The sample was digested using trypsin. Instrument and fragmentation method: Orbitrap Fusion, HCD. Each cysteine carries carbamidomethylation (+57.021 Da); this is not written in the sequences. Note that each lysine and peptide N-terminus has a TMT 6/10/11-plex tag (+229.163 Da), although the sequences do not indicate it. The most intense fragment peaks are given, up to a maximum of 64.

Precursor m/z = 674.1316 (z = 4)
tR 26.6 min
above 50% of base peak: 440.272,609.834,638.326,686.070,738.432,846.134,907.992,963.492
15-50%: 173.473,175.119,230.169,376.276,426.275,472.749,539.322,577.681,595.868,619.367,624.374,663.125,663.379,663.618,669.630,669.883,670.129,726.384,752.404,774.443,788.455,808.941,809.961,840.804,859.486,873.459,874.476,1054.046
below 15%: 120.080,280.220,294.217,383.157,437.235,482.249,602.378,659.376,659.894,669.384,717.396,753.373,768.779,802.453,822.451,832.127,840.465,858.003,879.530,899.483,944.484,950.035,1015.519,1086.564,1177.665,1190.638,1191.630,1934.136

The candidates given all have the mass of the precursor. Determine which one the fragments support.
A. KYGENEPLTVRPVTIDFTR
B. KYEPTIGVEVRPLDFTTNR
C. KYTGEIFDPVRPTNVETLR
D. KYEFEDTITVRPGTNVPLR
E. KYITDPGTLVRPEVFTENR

Which one? B, KYEPTIGVEVRPLDFTTNR.

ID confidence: confident
Identified fragments:
| m/z | ion |
|---|---|
| 120.080 | imm F |
| 175.119 | y1 |
| 230.169 | tag ion |
| 294.217 | b1^2 |
| 440.272 | b3^2 |
| 482.249 | y8^2 |
| 539.322 | b5^2 |
| 577.681 | b11^3 |
| 595.868 | b6^2 |
| 609.834 | y10^2 |
| 624.374 | b7^2 |
| 638.326 | y5 |
| 669.630 | precursor-H2O^4 |
| 669.883 | precursor-NH3^4 |
| 670.129 | precursor-NH3^4 13C |
| 686.070 | b14^3 |
| 738.432 | b9^2 |
| 752.404 | y13^2 |
| 768.779 | b16^3 |
| 802.453 | b17^3 |
| 808.941 | y14^2 |
| 840.465 | b18^3 |
| 840.804 | b18^3 13C |
| 879.530 | b3 |
| 899.483 | y16-NH3^2 |
| 907.992 | y16^2 |
| 963.492 | y8 |
| 1054.046 | y18^2 |